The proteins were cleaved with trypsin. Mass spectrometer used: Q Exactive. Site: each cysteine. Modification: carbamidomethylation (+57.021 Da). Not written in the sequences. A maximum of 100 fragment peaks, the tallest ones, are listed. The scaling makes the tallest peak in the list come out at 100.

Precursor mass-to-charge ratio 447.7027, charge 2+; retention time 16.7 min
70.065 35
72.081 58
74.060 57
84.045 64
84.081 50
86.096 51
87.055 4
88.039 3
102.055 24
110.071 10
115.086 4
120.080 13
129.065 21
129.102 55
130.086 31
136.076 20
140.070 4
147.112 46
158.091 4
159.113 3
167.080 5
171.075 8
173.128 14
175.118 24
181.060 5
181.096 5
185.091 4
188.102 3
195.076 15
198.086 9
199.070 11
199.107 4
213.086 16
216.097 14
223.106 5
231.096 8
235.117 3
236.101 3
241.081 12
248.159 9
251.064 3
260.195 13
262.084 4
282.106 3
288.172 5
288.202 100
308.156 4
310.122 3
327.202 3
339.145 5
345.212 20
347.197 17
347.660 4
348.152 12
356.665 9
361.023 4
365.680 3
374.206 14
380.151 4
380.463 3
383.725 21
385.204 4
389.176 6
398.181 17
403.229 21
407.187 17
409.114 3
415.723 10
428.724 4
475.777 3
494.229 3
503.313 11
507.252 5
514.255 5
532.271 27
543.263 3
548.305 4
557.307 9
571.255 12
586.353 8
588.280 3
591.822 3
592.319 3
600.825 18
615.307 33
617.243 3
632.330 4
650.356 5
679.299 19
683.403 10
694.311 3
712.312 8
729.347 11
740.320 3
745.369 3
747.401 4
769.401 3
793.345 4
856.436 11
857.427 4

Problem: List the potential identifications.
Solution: TNM(ox)EDLR
How sure: 99%
Runners-up: nothing close

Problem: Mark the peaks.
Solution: 74.060 = a1, 84.045 = imm(E-H2O), 86.096 = imm(L/I), 87.055 = imm(N), 88.039 = imm(D), 102.055 = imm(E), 158.091 = y1-NH3, 175.118 = y1, 188.102 = a2, 198.086 = b2-H2O, 199.070 = b2-NH3, 216.097 = b2, 288.202 = y2, 403.229 = y3, 514.255 = y4-H2O, 532.271 = y4, 615.307 = y5-CH4SO, 679.299 = y5, 729.347 = y6-CH4SO, 793.345 = y6

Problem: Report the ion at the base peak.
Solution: m/z 288.202 = y2; the last 2 residues (LR), charge 1+.